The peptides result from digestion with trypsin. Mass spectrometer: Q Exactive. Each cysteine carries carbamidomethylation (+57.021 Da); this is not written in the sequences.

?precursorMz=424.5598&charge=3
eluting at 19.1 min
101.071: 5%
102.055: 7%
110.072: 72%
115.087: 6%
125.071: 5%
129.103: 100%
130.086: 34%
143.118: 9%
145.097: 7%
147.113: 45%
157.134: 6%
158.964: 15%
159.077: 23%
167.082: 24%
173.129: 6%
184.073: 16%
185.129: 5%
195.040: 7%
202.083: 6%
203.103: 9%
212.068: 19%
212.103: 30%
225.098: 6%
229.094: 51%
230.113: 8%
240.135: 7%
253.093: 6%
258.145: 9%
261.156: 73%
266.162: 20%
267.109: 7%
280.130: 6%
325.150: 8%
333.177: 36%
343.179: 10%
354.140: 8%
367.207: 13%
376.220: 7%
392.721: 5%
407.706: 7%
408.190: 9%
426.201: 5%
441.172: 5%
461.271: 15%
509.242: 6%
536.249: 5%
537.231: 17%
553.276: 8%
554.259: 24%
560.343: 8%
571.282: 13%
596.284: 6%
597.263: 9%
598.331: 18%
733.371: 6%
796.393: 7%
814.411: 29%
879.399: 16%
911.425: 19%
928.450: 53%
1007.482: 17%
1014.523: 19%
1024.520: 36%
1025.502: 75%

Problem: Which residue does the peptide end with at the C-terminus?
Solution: K, that is, lysine.

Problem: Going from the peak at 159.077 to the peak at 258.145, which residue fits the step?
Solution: The match is valine (V): gap 99.068, residue mass 99.068.

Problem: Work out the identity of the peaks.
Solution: 147.113: y1 +K, 376.220: y3 +TQ, 560.343: y5 +AI, 392.721: y7++ +SH, 1014.523: y9 +TE, 159.077: b2 +SA, 258.145: b3 +V, 129.103: y1-H2O, 130.086: y1-NH3, 240.135: b3-H2O, 101.071: imm(Q), 102.055: imm(E), 110.072: imm(H)

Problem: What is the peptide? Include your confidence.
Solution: SAVTESHAITQK (0.99)
Probable co-eluting peptide: NNITAGVPNSEHKGEK/4 at m/z 424.47, with 229.094: b2, 333.177: y3, 461.271: y4, 571.282: b6, 598.331: y5, 814.411: y7, 928.450: y8, 1025.502: y9